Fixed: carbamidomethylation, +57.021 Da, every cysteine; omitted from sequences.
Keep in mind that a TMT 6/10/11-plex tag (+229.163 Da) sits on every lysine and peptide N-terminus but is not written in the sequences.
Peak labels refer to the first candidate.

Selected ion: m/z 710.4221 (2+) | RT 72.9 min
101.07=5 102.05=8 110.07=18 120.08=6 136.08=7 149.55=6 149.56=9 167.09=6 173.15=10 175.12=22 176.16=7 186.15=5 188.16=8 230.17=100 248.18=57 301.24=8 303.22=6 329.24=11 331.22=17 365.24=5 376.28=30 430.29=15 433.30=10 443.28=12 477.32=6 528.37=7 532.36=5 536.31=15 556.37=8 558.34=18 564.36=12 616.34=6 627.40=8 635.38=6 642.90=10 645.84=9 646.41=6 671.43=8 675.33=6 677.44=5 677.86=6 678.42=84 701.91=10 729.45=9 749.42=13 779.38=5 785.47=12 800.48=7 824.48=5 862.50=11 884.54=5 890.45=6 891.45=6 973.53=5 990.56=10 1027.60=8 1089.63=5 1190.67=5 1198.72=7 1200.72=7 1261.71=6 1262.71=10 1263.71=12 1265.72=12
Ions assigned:
376.28 → y1 +K
536.31 → y2 +C
635.38 → y3 +V
749.42 → y4 +N
862.50 → y5 +L
990.56 → y6 +Q
1089.63 → y7 +V
331.22 → b1 +T
430.29 → b2 +V
558.34 → b3 +Q
671.43 → b4 +L
785.47 → b5 +N
884.54 → b6 +V
973.53 → y6-NH3
303.22 → a1
701.91 → parent-NH3^2
101.07 → imm Q
230.17 → cleaved tag
Peptide call: TVQLNVCK (very high)
Mods: only the fixed ones
Formula: C56[13C]8H112N14[15N]2O17S
Precursor error: -1.7 ppm
Bonds covered: 7 of 7
Measured neutral mass: 1418.830 Da

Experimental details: The sample was prepared from Sus scrofa domesticus. Experimental condition: strain: Large White; material: myocardial tissue. Proteins were proteolysed with trypsin. Acquired on Orbitrap Fusion with HCD.